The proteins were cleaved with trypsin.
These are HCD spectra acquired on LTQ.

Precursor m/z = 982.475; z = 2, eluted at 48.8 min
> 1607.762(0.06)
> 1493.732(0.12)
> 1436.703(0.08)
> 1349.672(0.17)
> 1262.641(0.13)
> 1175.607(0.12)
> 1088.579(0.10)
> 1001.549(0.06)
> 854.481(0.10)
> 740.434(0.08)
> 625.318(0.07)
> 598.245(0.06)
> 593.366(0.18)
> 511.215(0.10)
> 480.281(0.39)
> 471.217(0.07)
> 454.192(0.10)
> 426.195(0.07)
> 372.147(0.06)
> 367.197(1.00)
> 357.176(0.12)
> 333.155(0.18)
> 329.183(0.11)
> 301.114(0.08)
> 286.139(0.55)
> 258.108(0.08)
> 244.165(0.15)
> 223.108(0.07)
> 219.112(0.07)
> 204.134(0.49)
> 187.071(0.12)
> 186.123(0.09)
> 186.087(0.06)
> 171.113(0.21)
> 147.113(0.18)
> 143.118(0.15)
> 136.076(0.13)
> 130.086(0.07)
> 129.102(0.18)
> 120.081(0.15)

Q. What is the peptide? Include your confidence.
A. VADANGSSSSSFNFLIYGK (prob. 99%)

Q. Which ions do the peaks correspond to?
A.
367.197 y3
286.139 b3
204.134 y2
480.281 y4
171.113 b2
593.366 y5
129.102 y1-H2O
147.113 y1
1349.672 y12
143.118 a2
120.081 immonium F
1262.641 y11
136.076 immonium Y
1175.607 y10
357.176 b4
1493.732 y14
187.071 internal AD
329.183 a4
511.215 b6-NH3
1088.579 y9
454.192 b5-NH3
854.481 y7
186.123 y2-H2O
301.114 internal DAN
740.434 y6
1436.703 y13
258.108 internal ADA
130.086 y1-NH3
471.217 b5
1001.549 y8
186.087 internal AN
598.245 b7-NH3
1607.762 y15

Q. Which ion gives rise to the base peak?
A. The ion y3 gives the peak at m/z 367.197; it corresponds to the last 3 residues (YGK), charge 1+.

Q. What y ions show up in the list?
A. y1, y2, y3, y4, y5, y6, y7, y8, y9, y10, y11, y12, y13, y14 and y15.